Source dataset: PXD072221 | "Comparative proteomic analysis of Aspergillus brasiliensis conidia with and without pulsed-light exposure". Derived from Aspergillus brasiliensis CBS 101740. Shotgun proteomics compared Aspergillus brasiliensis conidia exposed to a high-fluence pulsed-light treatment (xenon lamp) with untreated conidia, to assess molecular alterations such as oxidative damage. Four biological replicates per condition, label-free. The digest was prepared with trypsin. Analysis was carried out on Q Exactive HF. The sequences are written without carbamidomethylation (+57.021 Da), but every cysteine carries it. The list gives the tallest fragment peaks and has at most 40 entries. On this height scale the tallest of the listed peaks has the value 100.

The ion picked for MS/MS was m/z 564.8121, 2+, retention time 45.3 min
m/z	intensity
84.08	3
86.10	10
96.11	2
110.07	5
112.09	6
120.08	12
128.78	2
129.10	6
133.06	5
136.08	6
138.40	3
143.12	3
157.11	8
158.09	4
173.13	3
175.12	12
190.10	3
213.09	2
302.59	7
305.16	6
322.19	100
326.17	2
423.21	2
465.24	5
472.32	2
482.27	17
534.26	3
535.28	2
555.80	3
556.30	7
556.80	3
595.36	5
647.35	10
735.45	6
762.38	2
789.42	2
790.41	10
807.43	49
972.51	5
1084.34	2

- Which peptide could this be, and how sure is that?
  1. RPLDLPDFR (prob. 99%)

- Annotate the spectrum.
  y1 = 175.12, y2 = 322.19, y4 = 534.26, y5 = 647.35, y6 = 762.38, y8 = 972.51, b4 = 482.27, b5 = 595.36, b7 = 807.43, y1-H2O = 157.11, y1-NH3 = 158.09, y2-NH3 = 305.16, b4-NH3 = 465.24, b7-H2O = 789.42, b7-NH3 = 790.41, precursor-NH3^2 = 556.30, PD internal = 213.09, PLD internal = 326.17, imm. L/I = 86.10, imm. R-NH3 = 112.09, imm. F = 120.08

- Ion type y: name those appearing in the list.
  y1, y2, y4, y5, y6 and y8.

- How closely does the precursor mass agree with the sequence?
  The m/z calculates to 564.8116, so the error is +0.8 ppm.